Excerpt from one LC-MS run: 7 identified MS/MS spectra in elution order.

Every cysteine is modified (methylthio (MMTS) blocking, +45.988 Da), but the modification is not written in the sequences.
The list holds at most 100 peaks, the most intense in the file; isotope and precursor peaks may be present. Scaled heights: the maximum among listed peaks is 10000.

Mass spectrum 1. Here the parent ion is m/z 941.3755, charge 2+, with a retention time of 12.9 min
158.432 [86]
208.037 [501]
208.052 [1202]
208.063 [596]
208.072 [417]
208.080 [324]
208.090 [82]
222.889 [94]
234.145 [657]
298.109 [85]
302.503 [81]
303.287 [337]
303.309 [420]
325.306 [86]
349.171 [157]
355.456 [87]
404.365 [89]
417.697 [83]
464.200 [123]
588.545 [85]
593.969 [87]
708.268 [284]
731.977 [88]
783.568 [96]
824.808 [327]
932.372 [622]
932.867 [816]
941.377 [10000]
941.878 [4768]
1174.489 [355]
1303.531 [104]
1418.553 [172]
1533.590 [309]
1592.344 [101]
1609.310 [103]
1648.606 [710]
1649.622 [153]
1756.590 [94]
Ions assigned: 234.145 (y2); 349.171 (y3); 464.200 (y4); 708.268 (y6); 1174.489 (b9); 1303.531 (b10); 1418.553 (b11); 1533.590 (b12); 1648.606 (b13); 824.808 (b13++); 932.372 (precursor-H2O++); 932.867 (precursor-NH3++); 941.377 (precursor++); 941.878 (precursor++ 13C); 1649.622 (b13 13C)
Matches:
- RKEEEEEEDEDDDSK: 90%
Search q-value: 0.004
Taxon: Mus musculus

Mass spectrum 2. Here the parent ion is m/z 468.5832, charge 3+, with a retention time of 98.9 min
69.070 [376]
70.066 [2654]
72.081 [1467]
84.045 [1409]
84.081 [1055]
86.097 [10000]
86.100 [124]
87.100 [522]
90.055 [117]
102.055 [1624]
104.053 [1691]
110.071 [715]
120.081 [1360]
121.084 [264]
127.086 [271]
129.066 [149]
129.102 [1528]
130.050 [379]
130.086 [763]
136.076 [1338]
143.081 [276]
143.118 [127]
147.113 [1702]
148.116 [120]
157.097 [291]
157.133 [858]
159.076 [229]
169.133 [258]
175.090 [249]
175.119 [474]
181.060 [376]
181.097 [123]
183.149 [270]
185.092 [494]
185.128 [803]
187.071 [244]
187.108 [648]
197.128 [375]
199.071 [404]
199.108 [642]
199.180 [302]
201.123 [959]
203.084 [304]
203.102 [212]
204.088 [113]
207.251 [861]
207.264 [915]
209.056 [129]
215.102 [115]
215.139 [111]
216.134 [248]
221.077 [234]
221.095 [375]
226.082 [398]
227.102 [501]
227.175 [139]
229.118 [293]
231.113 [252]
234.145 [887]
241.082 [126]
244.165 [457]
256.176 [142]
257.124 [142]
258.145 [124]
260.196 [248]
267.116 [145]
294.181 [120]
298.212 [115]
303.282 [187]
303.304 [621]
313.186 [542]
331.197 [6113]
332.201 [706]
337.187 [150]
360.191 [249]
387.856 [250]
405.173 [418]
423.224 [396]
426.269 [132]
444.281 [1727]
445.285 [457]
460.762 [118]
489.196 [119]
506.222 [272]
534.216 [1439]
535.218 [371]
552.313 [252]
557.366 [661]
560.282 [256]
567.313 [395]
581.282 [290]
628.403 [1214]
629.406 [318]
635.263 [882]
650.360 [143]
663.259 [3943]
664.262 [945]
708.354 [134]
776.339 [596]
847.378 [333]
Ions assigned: 147.113 (y1); 234.145 (y2); 331.197 (y3); 444.281 (y4); 557.366 (y5); 628.403 (y6); 256.176 (b2); 405.173 (b3); 534.216 (b4); 663.259 (b5); 776.339 (b6); 847.378 (b7); 129.102 (y1-H2O); 130.086 (y1-NH3); 216.134 (y2-H2O); 313.186 (y3-H2O); 157.097 (y3-H2O++); 426.269 (y4-H2O); 120.081 (b2-NH3++); 506.222 (a4); 635.263 (a5); 157.133 (internal-IA-CO); 185.092 (internal-PS); 185.128 (internal-IA); 199.180 (internal-II-CO); 227.175 (internal-II); 298.212 (internal-IAI); 70.066 (Imm-P); 72.081 (Imm-V); 84.045 (Imm-E-H2O); 84.081 (Imm-K-NH3); 86.097 (Imm-L/I); 102.055 (Imm-E); 87.100 (Imm-L/I 13C); 148.116 (y1 13C); 332.201 (y3 13C); 445.285 (y4 13C); 535.218 (b4 13C); 629.406 (y6 13C); 664.262 (b5 13C)
Matches:
- RVCEEIAIIPSK: 99%
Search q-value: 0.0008
Taxon: Mus musculus

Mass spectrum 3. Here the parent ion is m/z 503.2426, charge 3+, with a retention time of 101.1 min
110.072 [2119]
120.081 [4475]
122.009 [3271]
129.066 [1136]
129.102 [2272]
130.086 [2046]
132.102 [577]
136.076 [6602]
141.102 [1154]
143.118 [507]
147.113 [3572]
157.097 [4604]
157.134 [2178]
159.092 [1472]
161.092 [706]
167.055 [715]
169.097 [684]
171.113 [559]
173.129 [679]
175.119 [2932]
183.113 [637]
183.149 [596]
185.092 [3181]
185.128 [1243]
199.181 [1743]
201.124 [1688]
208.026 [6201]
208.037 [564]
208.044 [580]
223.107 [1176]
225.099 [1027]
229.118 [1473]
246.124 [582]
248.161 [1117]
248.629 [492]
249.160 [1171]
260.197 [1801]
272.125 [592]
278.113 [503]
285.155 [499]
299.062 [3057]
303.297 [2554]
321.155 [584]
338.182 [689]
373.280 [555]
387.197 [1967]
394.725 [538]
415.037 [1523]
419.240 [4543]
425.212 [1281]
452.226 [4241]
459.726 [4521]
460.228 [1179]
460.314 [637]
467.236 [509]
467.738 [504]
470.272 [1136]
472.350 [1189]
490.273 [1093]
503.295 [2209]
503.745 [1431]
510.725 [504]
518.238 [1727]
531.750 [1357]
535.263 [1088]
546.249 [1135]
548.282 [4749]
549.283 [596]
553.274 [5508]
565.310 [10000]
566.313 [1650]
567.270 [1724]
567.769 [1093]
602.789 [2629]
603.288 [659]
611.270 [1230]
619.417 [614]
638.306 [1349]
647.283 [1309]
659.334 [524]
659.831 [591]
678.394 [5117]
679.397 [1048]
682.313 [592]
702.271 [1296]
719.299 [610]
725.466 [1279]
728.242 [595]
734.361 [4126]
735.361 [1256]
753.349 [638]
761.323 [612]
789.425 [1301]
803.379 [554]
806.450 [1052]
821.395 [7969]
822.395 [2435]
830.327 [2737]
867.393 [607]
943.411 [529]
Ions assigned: 175.119 (y1); 338.182 (y2); 452.226 (y3); 565.310 (y4); 678.394 (y5); 806.450 (y6); 225.099 (b2); 425.212 (b4); 248.629 (b5++); 553.274 (b6); 702.271 (b7); 830.327 (b8); 943.411 (b9); 321.155 (y2-NH3); 548.282 (y4-NH3); 789.425 (y6-NH3); 535.263 (b6-H2O); 110.072 (Imm-H); 136.076 (Imm-Y); 549.283 (y4-NH3 13C); 566.313 (y4 13C); 679.397 (y5 13C)
Matches:
- HSSLAGCQIINYR: 99%
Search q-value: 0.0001

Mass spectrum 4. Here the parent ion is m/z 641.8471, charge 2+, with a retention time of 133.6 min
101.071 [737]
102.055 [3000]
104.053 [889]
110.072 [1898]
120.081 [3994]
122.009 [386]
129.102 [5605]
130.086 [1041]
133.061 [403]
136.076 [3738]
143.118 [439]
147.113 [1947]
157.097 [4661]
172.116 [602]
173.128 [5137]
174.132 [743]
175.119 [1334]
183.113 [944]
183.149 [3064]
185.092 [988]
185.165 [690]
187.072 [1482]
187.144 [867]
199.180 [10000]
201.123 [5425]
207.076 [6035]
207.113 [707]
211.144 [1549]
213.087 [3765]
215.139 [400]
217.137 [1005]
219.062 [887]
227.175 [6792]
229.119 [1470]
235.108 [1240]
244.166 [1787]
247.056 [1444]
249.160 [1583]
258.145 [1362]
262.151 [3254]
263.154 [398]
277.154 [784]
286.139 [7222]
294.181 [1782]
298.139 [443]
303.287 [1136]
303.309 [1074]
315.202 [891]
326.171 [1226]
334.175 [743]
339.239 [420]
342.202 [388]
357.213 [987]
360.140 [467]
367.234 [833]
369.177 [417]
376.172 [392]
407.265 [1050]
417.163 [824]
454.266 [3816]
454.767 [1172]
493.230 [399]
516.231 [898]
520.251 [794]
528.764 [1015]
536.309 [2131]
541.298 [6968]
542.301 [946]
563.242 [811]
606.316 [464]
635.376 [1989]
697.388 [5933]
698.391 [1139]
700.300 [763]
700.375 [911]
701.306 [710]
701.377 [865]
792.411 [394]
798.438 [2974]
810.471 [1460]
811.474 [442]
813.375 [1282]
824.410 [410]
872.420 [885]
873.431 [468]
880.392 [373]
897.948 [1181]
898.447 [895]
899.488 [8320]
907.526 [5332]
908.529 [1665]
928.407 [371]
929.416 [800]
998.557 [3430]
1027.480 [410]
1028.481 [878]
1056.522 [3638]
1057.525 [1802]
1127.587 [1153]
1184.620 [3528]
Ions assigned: 147.113 (y1); 244.166 (y2); 315.202 (y3); 541.298 (y5); 697.388 (y7); 810.471 (y8); 907.526 (y9); 454.266 (y9++); 1056.522 (y10); 528.764 (y10++); 227.175 (b2); 376.172 (b3); 129.102 (y1-H2O); 130.086 (y1-NH3); 520.251 (y10-NH3++); 199.180 (a2); 298.139 (internal-PEA); 326.171 (internal-VPE); 360.140 (internal-ICP); 367.234 (internal-PIGV); 417.163 (internal-CPIG); 102.055 (Imm-E); 454.767 (y9++ 13C); 542.301 (y5 13C); 698.391 (y7 13C); 811.474 (y8 13C); 908.529 (y9 13C); 1057.525 (y10 13C)
Matches:
- IICPIGVPEAPK: 99%
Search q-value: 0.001
Taxon: Mus musculus
Likely interfering peptide: VGEVTYVELFK, 2+, precursor 642.35. Ions: 157.097 (b2); 286.139 (b3); 294.181 (y2); 407.265 (y3); 536.309 (y4); 635.376 (y5); 798.438 (y6); 899.488 (y7); 998.557 (y8); 1184.620 (y10)

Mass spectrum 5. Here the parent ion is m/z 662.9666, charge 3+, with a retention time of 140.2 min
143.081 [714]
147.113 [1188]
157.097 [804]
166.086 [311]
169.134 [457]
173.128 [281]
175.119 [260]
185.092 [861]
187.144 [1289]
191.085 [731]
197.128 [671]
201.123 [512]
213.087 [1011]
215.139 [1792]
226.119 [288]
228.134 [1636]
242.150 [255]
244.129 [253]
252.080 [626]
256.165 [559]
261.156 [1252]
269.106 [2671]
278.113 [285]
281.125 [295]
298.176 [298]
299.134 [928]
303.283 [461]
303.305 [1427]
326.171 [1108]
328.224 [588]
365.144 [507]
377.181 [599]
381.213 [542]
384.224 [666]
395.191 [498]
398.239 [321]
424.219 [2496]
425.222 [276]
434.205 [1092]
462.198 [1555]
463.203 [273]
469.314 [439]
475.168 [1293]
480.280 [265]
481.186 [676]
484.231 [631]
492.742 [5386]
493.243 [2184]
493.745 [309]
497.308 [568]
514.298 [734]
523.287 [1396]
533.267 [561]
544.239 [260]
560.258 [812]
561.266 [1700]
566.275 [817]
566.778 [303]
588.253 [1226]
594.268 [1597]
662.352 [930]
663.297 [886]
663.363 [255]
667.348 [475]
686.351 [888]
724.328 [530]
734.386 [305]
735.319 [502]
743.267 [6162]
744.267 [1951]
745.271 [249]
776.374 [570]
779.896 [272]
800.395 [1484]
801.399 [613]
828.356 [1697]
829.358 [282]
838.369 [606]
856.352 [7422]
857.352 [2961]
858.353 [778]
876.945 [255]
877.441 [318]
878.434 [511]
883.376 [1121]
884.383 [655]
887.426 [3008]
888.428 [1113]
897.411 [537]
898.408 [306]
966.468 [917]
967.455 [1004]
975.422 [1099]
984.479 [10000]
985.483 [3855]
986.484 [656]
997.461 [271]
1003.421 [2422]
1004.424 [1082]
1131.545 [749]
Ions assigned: 147.113 (y1); 261.156 (y2); 424.219 (y3); 523.287 (y4); 686.351 (y5); 800.395 (y6); 887.426 (y7); 984.479 (y8); 492.742 (y8++); 1131.545 (y9); 566.275 (y9++); 269.106 (b2); 481.186 (b4); 594.268 (b5); 743.267 (b6); 856.352 (b7); 1003.421 (b8); 244.129 (y2-NH3); 966.468 (y8-H2O); 967.455 (y8-NH3); 484.231 (y8-NH3++); 828.356 (a7); 975.422 (a8); 157.097 (internal-PS-CO); 185.092 (internal-PS); 213.087 (internal-PD); 278.113 (internal-NY); 281.125 (internal-PSN-H2O); 299.134 (internal-PSN); 326.171 (internal-PDI); 365.144 (internal-SNY); 377.181 (internal-NYV); 462.198 (internal-PSNY); 475.168 (internal-PDIC); 561.266 (internal-PSNYV); 588.253 (internal-PDICL); 724.328 (internal-PSNYVY); 735.319 (internal-PDICLF); 425.222 (y3 13C); 463.203 (internal-PSNY 13C); 493.243 (y8++ 13C); 493.745 (y8++ 13C2); 566.778 (y9++ 13C); 744.267 (b6 13C); 745.271 (b6 13C2); 801.399 (y6 13C); 829.358 (a7 13C); 857.352 (b7 13C); 858.353 (b7 13C2); 888.428 (y7 13C); 985.483 (y8 13C); 986.484 (y8 13C2); 1004.424 (b8 13C)
Matches:
- MHPDICLFPSNYVYNK: 99%
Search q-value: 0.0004
Taxon: Mus musculus

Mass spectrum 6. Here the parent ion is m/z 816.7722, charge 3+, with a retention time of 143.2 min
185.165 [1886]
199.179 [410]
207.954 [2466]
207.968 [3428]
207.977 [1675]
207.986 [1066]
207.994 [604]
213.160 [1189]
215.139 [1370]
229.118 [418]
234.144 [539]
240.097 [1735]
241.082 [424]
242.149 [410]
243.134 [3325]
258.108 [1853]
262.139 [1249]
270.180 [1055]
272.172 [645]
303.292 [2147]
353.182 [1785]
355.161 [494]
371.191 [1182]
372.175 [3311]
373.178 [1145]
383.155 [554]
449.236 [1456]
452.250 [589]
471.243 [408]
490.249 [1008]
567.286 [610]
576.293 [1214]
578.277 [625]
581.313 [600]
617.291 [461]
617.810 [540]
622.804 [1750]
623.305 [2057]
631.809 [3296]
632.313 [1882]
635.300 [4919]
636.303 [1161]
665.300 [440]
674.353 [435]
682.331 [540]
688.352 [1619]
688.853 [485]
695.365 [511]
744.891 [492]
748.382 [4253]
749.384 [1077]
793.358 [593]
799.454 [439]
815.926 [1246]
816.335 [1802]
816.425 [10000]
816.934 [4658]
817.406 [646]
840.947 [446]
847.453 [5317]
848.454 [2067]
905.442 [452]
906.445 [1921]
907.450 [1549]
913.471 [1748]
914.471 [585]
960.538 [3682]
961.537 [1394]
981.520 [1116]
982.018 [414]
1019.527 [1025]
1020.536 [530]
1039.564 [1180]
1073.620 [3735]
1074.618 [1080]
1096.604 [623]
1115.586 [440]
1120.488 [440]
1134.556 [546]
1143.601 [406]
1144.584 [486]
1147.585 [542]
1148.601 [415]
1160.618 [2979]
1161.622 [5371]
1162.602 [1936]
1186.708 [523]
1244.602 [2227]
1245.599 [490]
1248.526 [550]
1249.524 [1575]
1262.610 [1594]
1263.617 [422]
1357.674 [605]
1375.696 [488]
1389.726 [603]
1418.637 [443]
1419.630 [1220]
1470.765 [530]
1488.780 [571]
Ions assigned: 449.236 (y5); 578.277 (y6); 635.300 (y7); 748.382 (y8); 847.453 (y9); 960.538 (y10); 1073.620 (y11); 1186.708 (y12); 840.947 (y16++); 1039.564 (y20++); 258.108 (b2); 371.191 (b3); 1134.556 (b10); 1262.610 (b11); 631.809 (b11++); 1375.696 (b12); 688.352 (b12++); 1488.780 (b13); 744.891 (b13++); 617.291 (y7-H2O); 981.520 (y19-NH3++); 240.097 (b2-H2O); 241.082 (b2-NH3); 353.182 (b3-H2O); 452.250 (b4-H2O); 1244.602 (b11-H2O); 622.804 (b11-H2O++); 1357.674 (b12-H2O); 1470.765 (b13-H2O); 185.165 (internal-LV-CO); 213.160 (internal-LV); 242.149 (internal-QL); 270.180 (internal-VIG); 623.305 (b11-H2O++ 13C); 632.313 (b11++ 13C); 636.303 (y7 13C); 688.853 (b12++ 13C); 749.384 (y8 13C); 848.454 (y9 13C); 961.537 (y10 13C); 982.018 (y19-NH3++ 13C); 1074.618 (y11 13C); 1245.599 (b11-H2O 13C); 1263.617 (b11 13C)
Matches:
- EQLVQAVHDNQILIVIGETGSGK: 99%
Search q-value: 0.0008
Taxon: Mus musculus

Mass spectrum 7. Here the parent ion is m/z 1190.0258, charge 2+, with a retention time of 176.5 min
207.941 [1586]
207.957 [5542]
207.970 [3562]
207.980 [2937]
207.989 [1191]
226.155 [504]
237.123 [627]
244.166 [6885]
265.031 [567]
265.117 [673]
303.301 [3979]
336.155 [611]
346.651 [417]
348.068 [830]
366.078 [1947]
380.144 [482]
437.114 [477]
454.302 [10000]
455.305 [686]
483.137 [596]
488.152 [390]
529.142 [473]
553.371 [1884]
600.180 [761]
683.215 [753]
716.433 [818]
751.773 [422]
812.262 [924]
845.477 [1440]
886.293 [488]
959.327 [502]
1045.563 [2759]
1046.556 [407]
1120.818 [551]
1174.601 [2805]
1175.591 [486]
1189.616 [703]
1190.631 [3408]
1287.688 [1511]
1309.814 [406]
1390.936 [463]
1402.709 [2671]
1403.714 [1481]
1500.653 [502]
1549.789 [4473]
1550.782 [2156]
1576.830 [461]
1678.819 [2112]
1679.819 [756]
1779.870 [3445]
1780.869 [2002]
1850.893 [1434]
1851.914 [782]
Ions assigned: 244.166 (y2); 454.302 (y4); 553.371 (y5); 716.433 (y6); 845.477 (y7); 1045.563 (y9); 1174.601 (y10); 1287.688 (y11); 1402.709 (y12); 1549.789 (y13); 1678.819 (y14); 1779.870 (y15); 1850.893 (y16); 265.031 (b2); 366.078 (b3); 529.142 (b4); 600.180 (b5); 226.155 (y2-H2O); 348.068 (b3-H2O); 683.215 (b6-H2O); 812.262 (b7-H2O); 959.327 (b8-H2O); 237.123 (internal-TY-CO); 265.117 (internal-TY); 336.155 (internal-TYA); 380.144 (internal-DTY); 455.305 (y4 13C); 1403.714 (y12 13C); 1550.782 (y13 13C); 1679.819 (y14 13C); 1780.869 (y15 13C)
Matches:
- CDTYATEFDLEAEEYVPLPK: 99%
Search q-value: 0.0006
Taxon: Mus musculus

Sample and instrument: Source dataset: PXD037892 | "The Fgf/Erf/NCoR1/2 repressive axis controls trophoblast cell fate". The sample material stems from Mus musculus. Anti-FLAG M2 co-immunoprecipitation from nuclear extracts of Tbl1x-3xFlag trophoblast stem cells; on-bead trypsin/LysC digestion; nano RSLC coupled to Orbitrap Fusion Lumos or Q Exactive HF. The proteins were cleaved with trypsin. Method used for fragmentation: HCD.